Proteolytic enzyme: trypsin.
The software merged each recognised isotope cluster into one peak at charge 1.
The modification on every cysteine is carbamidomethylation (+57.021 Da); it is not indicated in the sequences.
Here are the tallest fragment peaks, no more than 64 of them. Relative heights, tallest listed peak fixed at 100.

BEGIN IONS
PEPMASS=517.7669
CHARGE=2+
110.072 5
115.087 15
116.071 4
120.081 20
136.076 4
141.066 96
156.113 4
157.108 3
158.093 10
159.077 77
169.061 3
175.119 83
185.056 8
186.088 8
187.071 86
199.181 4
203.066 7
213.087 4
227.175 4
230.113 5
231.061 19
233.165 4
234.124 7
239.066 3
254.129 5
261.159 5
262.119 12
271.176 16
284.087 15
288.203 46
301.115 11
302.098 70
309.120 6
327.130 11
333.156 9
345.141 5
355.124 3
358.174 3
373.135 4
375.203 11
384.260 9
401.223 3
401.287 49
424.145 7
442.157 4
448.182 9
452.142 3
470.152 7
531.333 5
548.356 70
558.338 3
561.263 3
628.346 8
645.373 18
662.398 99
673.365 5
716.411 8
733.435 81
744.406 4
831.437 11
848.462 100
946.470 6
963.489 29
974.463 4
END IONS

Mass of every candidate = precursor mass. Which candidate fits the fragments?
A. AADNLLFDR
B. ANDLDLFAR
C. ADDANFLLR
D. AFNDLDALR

C = ADDANFLLR. b and y ions matched: 2 for A, 4 for B, 11 for C and 6 for D.

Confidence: 0.99
Matched peaks: 175.119 = y1+ +R, 288.203 = y2+ +L, 401.287 = y3+ +L, 548.356 = y4+ +F, 662.398 = y5+ +N, 733.435 = y6+ +A, 848.462 = y7+ +D, 963.489 = y8+ +D, 187.071 = b2+ +AD, 302.098 = b3+ +D, 373.135 = b4+ +A, 157.108 = y1-H2O+, 158.093 = y1-NH3+, 271.176 = y2-NH3+, 384.260 = y3-NH3+, 531.333 = y4-NH3+, 645.373 = y5-NH3+, 716.411 = y6-NH3+, 831.437 = y7-NH3+, 946.470 = y8-NH3+, 169.061 = b2-H2O+, 284.087 = b3-H2O+, 355.124 = b4-H2O+, 470.152 = b5-NH3+, 159.077 = a2+, 345.141 = a4+, 186.088 = internal-AN, 199.181 = internal-LL-CO, 203.066 = internal-DD-CO, 227.175 = internal-LL, 231.061 = internal-DD, 233.165 = internal-FL-CO, 234.124 = internal-NF-CO, 261.159 = internal-FL, 262.119 = internal-NF, 301.115 = internal-DAN, 333.156 = internal-ANF, 375.203 = internal-NFL, 448.182 = internal-DANF, 120.081 = immonium F